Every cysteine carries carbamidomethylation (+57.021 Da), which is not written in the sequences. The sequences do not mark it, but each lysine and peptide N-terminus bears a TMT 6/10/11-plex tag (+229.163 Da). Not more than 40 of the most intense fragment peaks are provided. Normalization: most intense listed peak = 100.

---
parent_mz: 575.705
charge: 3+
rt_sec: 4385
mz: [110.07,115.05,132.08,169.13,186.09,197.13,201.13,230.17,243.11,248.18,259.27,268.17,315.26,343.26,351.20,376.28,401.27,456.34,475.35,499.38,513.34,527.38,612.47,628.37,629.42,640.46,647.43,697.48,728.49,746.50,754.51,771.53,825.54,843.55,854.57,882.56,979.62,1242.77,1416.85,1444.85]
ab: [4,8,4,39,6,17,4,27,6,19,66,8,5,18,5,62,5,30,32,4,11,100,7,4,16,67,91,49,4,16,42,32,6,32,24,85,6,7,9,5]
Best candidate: LLAIGGQPVATVK, 99%
PTMs: only the fixed ones
Monoisotopic mass: 1724.0966 Da
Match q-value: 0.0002
Species: Bacillus subtilis
Stretches of unproven order: A10-T11
Peak assignments: 376.28 y_1, 475.35 y_2, 647.43 y_4, 746.50 y_5, 843.55 y_6, 343.26 b_1, 456.34 b_2, 527.38 b_3, 640.46 b_4, 697.48 b_5, 754.51 b_6, 882.56 b_7, 979.62 b_8, 629.42 y_4-H2O, 728.49 y_5-H2O, 825.54 y_6-H2O, 315.26 a_1, 499.38 a_3, 612.47 a_4, 854.57 a_7, 115.05 int. GG, 169.13 int. PV-CO, 186.09 int. GQ, 197.13 int. PV, 243.11 int. GGQ, 268.17 int. PVA, 230.17 whole tag

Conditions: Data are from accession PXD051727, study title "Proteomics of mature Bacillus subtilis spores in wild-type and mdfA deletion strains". Species sampled: Bacillus subtilis PY79. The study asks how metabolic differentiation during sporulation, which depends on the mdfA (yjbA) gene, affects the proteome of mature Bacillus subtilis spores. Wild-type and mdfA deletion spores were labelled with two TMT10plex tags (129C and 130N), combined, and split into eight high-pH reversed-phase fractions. Experimental condition: strain: PY79; material: mature spores; extract: high pH reversed-phase peptide fraction; fraction: 8. For digestion, trypsin was used. Mass spectrometer: Orbitrap Fusion.